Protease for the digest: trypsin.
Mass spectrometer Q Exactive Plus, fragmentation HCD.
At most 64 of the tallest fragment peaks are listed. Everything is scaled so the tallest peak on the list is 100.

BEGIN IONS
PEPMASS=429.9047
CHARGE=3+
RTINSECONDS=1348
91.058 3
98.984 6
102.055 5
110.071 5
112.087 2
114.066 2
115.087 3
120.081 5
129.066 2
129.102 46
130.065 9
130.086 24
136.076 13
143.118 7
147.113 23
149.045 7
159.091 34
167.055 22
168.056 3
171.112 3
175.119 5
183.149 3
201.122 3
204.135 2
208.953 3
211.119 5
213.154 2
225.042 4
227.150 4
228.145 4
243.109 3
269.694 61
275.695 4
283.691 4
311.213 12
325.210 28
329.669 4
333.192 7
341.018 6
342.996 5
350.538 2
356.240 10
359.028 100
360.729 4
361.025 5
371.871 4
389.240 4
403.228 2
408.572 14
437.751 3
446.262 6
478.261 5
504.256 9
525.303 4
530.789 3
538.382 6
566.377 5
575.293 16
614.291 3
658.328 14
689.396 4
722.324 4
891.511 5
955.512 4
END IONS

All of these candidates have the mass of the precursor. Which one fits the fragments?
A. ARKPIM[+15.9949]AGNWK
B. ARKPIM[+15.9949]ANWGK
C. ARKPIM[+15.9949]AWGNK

Select A (ARKPIM[+15.9949]AGNWK).

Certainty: 99%
Assignments: y1-H2O (129.102), W immonium (159.091), y1-NH3 (130.086), y1 (147.113), y5 (575.293), parent-CH4SO+++ (408.572), y6-CH4SO (658.328), b3 (356.240), y4 (504.256), y2 (333.192), a5 (538.382), b9-CH4SO (891.511), b5 (566.377), b2-NH3 (211.119), b9++ (478.261), y6 (722.324), b2 (228.145), b5++ (283.691), b9 (955.512), b4++ (227.150), internal-AGN (243.109), y9++ (530.789), R-NH3 immonium (112.087)